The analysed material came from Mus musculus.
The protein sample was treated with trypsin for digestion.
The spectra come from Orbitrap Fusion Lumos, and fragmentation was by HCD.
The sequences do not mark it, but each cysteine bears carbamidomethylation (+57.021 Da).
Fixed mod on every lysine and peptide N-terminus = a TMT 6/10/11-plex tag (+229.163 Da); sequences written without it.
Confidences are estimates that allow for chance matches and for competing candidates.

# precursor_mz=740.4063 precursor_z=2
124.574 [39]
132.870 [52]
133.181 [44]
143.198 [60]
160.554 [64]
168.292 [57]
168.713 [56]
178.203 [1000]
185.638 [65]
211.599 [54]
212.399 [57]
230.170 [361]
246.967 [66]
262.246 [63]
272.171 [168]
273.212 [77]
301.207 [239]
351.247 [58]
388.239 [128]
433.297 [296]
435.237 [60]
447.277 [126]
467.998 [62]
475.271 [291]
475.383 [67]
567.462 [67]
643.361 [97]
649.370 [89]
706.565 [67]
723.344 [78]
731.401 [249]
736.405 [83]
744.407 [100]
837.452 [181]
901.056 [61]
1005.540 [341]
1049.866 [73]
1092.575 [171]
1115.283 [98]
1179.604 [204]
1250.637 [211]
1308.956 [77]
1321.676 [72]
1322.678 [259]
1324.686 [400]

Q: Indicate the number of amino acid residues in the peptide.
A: Number of residues: 11.

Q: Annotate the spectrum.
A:
y2 433.297
y4 649.370
y5 736.405
y6 837.452
y8 1005.540
y9 1092.575
y10 1179.604
b1 301.207
b2 388.239
b3 475.271
b5 643.361
b6 744.407
a1 273.212
a3 447.277
p-H2O++ 731.401
cleaved tag 230.170

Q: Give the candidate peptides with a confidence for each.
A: ASSPATSSQ[+0.9840]GK (0.98)

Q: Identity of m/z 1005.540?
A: The signal at m/z 1005.540 corresponds to y8, namely the last 8 residues (PATSSQGK), charge 1+.

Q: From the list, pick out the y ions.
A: y2, y4, y5, y6, y8, y9 and y10.

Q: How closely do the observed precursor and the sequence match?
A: Theoretical m/z = 740.4064, thus error = -0.1 ppm.

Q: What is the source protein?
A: Ribosome-binding protein 1 (Rrbp1, Q99PL5), residues 189 to 199.